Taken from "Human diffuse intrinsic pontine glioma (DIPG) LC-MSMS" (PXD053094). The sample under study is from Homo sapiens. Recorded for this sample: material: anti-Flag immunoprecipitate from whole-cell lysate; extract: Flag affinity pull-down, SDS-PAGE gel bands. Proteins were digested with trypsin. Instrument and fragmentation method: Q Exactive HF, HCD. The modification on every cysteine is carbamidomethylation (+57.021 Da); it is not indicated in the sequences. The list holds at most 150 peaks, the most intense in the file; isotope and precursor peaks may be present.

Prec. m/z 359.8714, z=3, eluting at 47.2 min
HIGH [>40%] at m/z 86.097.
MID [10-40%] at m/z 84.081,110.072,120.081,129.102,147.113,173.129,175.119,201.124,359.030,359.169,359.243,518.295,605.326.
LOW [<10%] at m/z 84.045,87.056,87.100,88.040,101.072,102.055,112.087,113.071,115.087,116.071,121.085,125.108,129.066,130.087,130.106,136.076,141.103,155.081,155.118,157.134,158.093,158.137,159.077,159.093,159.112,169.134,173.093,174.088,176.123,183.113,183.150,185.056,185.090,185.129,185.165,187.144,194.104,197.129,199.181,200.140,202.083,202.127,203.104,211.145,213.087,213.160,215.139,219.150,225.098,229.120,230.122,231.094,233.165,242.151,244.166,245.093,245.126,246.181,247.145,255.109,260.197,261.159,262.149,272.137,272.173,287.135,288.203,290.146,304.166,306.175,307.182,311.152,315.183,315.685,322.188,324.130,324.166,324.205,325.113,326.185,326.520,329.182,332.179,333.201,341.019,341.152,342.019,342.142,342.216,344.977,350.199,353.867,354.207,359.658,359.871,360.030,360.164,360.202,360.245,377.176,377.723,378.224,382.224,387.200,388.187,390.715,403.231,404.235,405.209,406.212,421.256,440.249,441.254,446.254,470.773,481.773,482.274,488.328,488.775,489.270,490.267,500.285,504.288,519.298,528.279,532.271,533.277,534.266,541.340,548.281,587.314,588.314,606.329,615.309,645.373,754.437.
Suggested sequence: HSVHT[Dehydrated]LVFR
Certainty: possible, 45%
Alternatives: TVVNKDVFR (unlikely, 10%); something unlisted (possible, 45%)
Peak identities (best match): imm(L/I) = 86.097, imm(L/I) 13C = 87.100, imm(H) = 110.072, imm(R-NH3) = 112.087, imm(F) = 120.081, imm(F) 13C = 121.085, y1-NH3 = 158.093, y1 = 175.119, y1 13C = 176.123, b2 = 225.098, y2 = 322.188, b3 = 324.166, prec-H2O³⁺ = 353.867, prec³⁺ = 359.871, prec³⁺ 13C = 360.202, y6²⁺ = 377.723, y6²⁺ 13C = 378.224, y3 = 421.256, y8²⁺ = 470.773, y6 = 754.437